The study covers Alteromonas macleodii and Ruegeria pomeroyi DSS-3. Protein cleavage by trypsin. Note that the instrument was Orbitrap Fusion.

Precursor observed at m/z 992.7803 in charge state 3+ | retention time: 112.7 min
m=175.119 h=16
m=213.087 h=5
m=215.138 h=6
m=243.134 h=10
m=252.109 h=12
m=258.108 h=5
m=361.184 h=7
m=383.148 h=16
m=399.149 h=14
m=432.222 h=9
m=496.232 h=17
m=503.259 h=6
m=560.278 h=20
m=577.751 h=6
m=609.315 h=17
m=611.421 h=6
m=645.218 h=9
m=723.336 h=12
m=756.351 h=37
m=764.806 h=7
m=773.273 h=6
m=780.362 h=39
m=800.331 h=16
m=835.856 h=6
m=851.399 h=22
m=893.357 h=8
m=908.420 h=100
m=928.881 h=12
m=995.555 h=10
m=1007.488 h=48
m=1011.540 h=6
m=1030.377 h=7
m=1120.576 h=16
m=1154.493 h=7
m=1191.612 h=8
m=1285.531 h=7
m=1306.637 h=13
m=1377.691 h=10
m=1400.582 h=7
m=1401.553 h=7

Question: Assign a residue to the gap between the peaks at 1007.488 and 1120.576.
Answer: A residue mass of 113.084, that of leucine or isoleucine (L/I), matches the observed gap of 113.088.

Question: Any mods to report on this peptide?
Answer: Yes. Modification(s): oxidation on M6.

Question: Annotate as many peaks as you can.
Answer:
  175.119 y1 +R
  361.184 y3 +GE
  432.222 y4 +A
  503.259 y5 +A
  560.278 y6 +G
  723.336 y7 +Y
  780.362 y8 +G
  851.399 y9 +A
  908.420 y10 +G
  1007.488 y11 +V
  1120.576 y12 +L
  1191.612 y13 +A
  1306.637 y14 +D
  252.109 b2 +NH
  383.148 b3 +M
  496.232 b4 +I
  609.315 b5 +I
  756.351 b6 +M[Oxidation]
  1154.493 b10
  577.751 b10++
  1285.531 b11 +M
  764.806 b13++ +DQ
  800.331 b14++ +A
  835.856 b15++ +A
  893.357 b16++ +D
  928.881 b17++ +A
  213.087 int. PD
  258.108 int. AAD
  399.149 int. PDAD
  645.218 int. PDADMD

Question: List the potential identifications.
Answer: NHMIIM[Oxidation]PDADMDQAADALVGAGYGAAGER (confidence 0.99)

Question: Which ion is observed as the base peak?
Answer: The identity of the m/z 908.420 peak is y10: the last 10 residues (GAGYGAAGER), charge 1+.